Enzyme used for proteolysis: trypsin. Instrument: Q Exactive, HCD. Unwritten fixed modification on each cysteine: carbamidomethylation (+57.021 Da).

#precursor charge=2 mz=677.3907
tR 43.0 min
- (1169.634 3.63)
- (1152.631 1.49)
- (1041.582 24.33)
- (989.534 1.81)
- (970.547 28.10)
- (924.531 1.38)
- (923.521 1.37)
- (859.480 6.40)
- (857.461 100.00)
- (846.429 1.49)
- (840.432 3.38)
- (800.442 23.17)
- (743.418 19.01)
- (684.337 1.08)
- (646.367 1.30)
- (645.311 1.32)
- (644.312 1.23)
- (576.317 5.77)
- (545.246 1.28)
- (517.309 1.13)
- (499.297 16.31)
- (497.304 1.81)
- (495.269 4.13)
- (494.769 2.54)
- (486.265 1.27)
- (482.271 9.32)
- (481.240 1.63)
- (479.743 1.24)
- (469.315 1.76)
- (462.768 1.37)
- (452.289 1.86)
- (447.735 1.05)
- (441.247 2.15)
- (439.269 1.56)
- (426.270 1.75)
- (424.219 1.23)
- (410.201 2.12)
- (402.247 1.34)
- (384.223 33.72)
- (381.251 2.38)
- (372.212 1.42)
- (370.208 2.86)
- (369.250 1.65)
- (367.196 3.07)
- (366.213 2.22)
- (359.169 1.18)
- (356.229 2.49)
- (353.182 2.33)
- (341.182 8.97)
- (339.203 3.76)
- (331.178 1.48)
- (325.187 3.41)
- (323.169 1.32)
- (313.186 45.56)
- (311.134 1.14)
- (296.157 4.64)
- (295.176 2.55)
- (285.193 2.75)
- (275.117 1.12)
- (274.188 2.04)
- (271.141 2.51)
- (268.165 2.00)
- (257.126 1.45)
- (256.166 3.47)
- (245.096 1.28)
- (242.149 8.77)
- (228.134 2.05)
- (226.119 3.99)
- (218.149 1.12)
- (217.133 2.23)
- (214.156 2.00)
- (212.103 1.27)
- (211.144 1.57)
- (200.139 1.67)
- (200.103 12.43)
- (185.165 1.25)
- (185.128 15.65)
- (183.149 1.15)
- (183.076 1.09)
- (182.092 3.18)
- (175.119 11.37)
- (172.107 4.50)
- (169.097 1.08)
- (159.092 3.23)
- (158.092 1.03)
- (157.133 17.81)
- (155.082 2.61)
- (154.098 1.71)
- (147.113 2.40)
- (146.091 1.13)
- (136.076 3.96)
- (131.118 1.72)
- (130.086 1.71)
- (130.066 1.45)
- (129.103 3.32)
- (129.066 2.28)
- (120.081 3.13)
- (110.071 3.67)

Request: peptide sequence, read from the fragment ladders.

Precursor m/z 677.3907, charge 2+, neutral mass 1352.767 Da.

The y series goes from the C-terminus, and its starting value is water plus a proton (19.018):
y1 175.119: +156.101 = R
y2 274.188: +99.069 = V
y3 402.247: +128.059 = Q
y4 499.297: +97.050 = P
y5 646.367: +147.070 = F
y6 743.418: +97.051 = P
y7 800.442: +57.024 = G
y8 857.461: +57.019 = G
y9 970.547: +113.086 = L/I
y10 1041.582: +71.035 = A
y11 1169.634: +128.052 = Q
From the last y ion to the whole peptide (MH+): 184.14 = a gap (could be A + L/I, in either order)

Series: b; read from: N-terminus; start: a proton (1.007):
b2 185.128: +184.121 = a gap (could be A + L/I, in either order)
b3 313.186: +128.058 = Q
b4 384.223: +71.037 = A
b5 497.304: +113.081 = L/I

That gives {184.121}QALGGPFPQVR; these steps do not settle the rest. Read L as L or I.

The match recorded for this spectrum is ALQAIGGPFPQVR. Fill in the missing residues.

The gap of 184.121 is AL, calculated 184.121.
Its calculated mass is 1352.756 Da, and the precursor gives 1352.767.

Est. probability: 0.90
Fragment assignments: 120.081 Imm-F | 155.082 int GP | 157.133 a2 | 158.092 y1-17 | 172.107 int QA-28 | 175.119 y1 | 185.128 b2 | 200.103 int QA | 200.139 int QV-28 | 212.103 int GGP | 214.156 int LQ-28 | 226.119 int PQ | 228.134 int QV | 242.149 int LQ | 274.188 y2 | 285.193 a3 | 295.176 b3-18 | 296.157 b3-17 | 313.186 b3 | 325.187 int PQV | 356.229 a4 | 359.169 int GGPF | 366.213 b4-18 | 367.196 b4-17 | 370.208 int QAIG | 372.212 y6^2 | 384.223 b4 | 402.247 y3 | 426.270 int LQAI | 469.315 a5 | 482.271 y4-17 | 497.304 b5 | 499.297 y4 | 646.367 y5 | 743.418 y6 | 800.442 y7 | 840.432 y8-17 | 857.461 y8 | 970.547 y9 | 1041.582 y10 | 1169.634 y11